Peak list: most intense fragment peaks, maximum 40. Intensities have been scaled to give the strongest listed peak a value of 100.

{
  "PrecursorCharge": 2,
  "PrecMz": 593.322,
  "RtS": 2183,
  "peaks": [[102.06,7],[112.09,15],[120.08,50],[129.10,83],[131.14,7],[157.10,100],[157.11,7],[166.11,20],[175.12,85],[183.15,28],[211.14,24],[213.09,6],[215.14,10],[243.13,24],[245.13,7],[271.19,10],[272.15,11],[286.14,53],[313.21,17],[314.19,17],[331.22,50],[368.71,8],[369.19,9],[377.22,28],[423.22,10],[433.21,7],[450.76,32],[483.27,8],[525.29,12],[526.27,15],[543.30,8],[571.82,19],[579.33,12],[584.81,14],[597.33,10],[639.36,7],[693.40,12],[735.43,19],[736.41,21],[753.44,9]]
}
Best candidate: [+43.0058]-IEFPLPDRR (almost certain, 99%)
Chemical formula: C53H84N16O15
Calculated monoisotopic mass: 1184.6302 Da
Explained intensity: 87%
Protein match: 26S proteasome regulatory subunit 6B (PSMC4, P43686)
Protein's organism: Homo sapiens
Precursor neutral mass: 1184.629 Da
Residues the ladder does not order: P4-L5, P6-D7
Identified fragments: y1 +R 175.12 | y2 +R 331.22 | y4 +PD 543.30 | y4^2 272.15 | y6 +PL 753.44 | y6^2 377.22 | y7^2 +F 450.76 | b1 +[+43.0058]-I 157.10 | b2 +E 286.14 | b3 +F 433.21 | y1-H2O 157.11 | y2-H2O 313.21 | y2-NH3 314.19 | y4-H2O 525.29 | y4-NH3 526.27 | y5-NH3 639.36 | y6-H2O 735.43 | y6-NH3 736.41 | y6-NH3^2 368.71 | a1 129.10 | p-NH3^2 584.81 | internal-PL-CO 183.15 | internal-PL 211.14 | internal-PD 213.09 | internal-FP 245.13 | internal-PDR 369.19 | internal-PLPD 423.22 | internal-PLPDR 579.33 | imm(E) 102.06 | imm(R-NH3) 112.09 | imm(F) 120.08

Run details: The specimen is from Homo sapiens. Human lung cancer cell line U1810 was transfected with a miR-372-3p mimic (AAGUGC seed motif) or a control siRNA, in biological triplicate. Proteome changes were measured by TMT-10plex labelling with HiRIEF fractionation to find targets of AAGUGC-microRNAs. Sample conditions: strain: U1810; material: lung cancer cell line cells; time: 32 h after transfection; method: TMT-10plex, HiRIEF, Q Exactive. Digestion of the proteins employed trypsin. Precursors were fragmented using HCD.